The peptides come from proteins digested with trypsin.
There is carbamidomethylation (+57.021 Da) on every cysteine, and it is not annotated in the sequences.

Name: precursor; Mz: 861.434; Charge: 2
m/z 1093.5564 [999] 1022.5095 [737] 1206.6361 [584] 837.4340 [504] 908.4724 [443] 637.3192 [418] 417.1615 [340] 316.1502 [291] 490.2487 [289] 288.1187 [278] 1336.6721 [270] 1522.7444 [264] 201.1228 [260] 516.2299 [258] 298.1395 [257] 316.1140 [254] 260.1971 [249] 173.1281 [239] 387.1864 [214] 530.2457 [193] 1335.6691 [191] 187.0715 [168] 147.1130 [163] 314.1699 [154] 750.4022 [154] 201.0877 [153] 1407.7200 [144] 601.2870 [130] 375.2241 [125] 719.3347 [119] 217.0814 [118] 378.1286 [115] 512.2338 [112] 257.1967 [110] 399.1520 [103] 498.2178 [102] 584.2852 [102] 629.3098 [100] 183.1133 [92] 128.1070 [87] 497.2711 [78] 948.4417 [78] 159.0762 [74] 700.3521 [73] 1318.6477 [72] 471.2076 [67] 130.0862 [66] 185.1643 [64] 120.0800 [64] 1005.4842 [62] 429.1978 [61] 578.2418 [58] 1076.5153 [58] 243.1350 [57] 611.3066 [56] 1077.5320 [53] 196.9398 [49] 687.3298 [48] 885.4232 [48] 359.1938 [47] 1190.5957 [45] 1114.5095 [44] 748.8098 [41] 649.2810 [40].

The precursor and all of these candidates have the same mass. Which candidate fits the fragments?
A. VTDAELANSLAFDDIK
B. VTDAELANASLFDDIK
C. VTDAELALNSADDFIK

Chosen: B (VTDAELANASLFDDIK). Matched ions (b and y): 16 for A, 19 for B and 13 for C.

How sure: 99%
Fragment assignments: imm. F 120.0800; y1-17 130.0862; y1 147.1130; internal-AS 159.0762; a2 173.1281; b2-18 183.1133; internal-DA 187.0715; internal-AE 201.0877; b2 201.1228; internal-TD 217.0814; internal-EL 243.1350; y2 260.1971; internal-TDA 288.1187; b3-18 298.1395; internal-AEL 314.1699; internal-DAE 316.1140; b3 316.1502; a4 359.1938; y3 375.2241; internal-FDD 378.1286; b4 387.1864; internal-TDAE 417.1615; internal-DAEL 429.1978; y4 490.2487; b5-18 498.2178; b5 516.2299; b6-18 611.3066; b6 629.3098; y5 637.3192; b7 700.3521; y6 750.4022; y7 837.4340; b9 885.4232; y8 908.4724; y9-17 1005.4842; y9 1022.5095; y10-17 1076.5153; y10 1093.5564; y11 1206.6361; y12-17 1318.6477; y12 1335.6691; y12 isotope 1336.6721